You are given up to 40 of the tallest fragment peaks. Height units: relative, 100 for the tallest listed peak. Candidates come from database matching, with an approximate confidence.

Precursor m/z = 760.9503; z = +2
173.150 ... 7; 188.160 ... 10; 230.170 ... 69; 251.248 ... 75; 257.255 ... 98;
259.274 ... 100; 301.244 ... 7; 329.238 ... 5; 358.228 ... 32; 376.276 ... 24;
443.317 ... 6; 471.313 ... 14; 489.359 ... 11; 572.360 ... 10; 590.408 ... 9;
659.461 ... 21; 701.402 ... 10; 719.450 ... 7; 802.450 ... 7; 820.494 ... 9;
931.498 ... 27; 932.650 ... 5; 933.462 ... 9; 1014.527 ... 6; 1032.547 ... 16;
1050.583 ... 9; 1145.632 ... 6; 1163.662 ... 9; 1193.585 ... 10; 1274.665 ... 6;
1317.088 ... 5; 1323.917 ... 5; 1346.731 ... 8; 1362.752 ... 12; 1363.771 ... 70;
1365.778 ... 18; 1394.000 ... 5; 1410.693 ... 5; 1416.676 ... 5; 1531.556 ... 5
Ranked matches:
- (+229.16)-QLTETETIK(+229.16) (confidence 0.99)
Molecular formula: C61[13C]8H119N13[15N]2O22 | Matched intensity: 36% | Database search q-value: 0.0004 | Protein's organism: Mytilus galloprovincialis | Neutral mass: 1519.886 Da | Order taken from the database: none
Ion assignments: 230.170 [intact tag], 358.228 [b1], 931.498 [b6], 376.276 [y1], 1032.547 [b7], 471.313 [b2], 489.359 [y2], 701.402 [b4], 572.360 [b3], 820.494 [y5], 1050.583 [y7], 1163.662 [y8], 590.408 [y3], 802.450 [b5], 719.450 [y4], 443.317 [a2], 1014.527 [b7-H2O], 1145.632 [b8]

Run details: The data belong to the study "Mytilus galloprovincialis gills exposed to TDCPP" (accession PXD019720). Sample source (organism): Mytilus galloprovincialis. Digestion: trypsin. The measurements were made on LTQ Orbitrap Elite.